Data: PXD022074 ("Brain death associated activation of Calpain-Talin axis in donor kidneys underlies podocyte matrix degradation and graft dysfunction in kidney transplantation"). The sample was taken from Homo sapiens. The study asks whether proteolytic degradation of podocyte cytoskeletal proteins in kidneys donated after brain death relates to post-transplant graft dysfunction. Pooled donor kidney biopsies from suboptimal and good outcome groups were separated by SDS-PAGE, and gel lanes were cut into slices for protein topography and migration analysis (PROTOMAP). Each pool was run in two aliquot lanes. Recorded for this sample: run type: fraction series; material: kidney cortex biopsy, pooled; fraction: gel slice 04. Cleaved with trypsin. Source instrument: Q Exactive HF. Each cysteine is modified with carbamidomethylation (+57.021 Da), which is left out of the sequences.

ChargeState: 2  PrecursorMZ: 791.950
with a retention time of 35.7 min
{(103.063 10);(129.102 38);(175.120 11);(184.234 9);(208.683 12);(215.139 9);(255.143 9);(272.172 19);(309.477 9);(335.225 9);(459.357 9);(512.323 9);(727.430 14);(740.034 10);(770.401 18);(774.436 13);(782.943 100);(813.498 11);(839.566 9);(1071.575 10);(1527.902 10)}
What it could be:
1. ELLREETGAALKPR, probable, 90%
Elemental formula: C68H119N21O22
Monoisotopic mass: 1581.8839 Da
Bond coverage: 5 of 13
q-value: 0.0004
From protein: Collagen alpha-1(XVIII) chain (COL18A1, P39060)
Location: 675-688
Measured neutral mass: 1581.885 Da
Ion assignments: 175.12 (y1 +R), 272.17 (y2 +P), 813.50 (y8), 1071.58 (y10 +EE), 727.43 (y13++ +LLR), 512.32 (b4), 770.40 (b6 +EE), 255.14 (y2-NH3), 215.14 (a2), 782.94 (precursor-H2O++)